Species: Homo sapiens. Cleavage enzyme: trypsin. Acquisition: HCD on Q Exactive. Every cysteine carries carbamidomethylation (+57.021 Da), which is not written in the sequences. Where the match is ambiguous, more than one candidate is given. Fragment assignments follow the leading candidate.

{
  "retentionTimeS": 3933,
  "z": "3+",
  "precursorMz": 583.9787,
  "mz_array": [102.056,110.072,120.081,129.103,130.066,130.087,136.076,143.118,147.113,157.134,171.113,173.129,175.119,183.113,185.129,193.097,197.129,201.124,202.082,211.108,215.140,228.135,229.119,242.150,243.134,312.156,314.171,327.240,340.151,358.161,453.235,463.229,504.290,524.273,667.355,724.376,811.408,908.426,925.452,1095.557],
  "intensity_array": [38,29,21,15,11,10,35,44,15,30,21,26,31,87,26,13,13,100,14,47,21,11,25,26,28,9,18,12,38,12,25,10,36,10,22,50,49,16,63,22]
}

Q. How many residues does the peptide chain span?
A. It contains 15 residues.

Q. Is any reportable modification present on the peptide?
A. Affirmative: a diglycine remnant of ubiquitin on K14.

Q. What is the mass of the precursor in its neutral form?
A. Take the m/z, subtract 1.00728, multiply what remains by 3, and you get 1748.914 Da.

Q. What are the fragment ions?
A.
175.119	y1 +R
504.290	y3 +SK(+114.04)
667.355	y4 +Y
724.376	y5 +G
811.408	y6 +S
925.452	y7 +N
463.229	y7^2
1095.557	y9 +GI
229.119	b2 +EV
358.161	b3 +E
908.426	y7-NH3
211.108	b2-H2O
340.151	b3-H2O
453.235	b4-H2O
524.273	b5-H2O
102.056	a1
201.124	a2
143.118	internal-LG-CO
157.134	internal-LA-CO
171.113	internal-LG
185.129	internal-LA
202.082	internal-NS
215.140	internal-EL-CO
228.135	internal-IN
242.150	internal-ALG
243.134	internal-EL
314.171	internal-ELA
136.076	Y immonium

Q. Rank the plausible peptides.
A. EVELALGINSGYSK(+114.04)R (prob. 99%)

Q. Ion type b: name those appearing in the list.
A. b2 and b3.

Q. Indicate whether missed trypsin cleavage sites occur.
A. Missed cleavages: none.

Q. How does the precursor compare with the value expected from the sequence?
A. Calculated m/z: 583.9758; error: +4.9 ppm.

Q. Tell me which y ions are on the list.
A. y1, y3, y4, y5, y6, y7 and y9.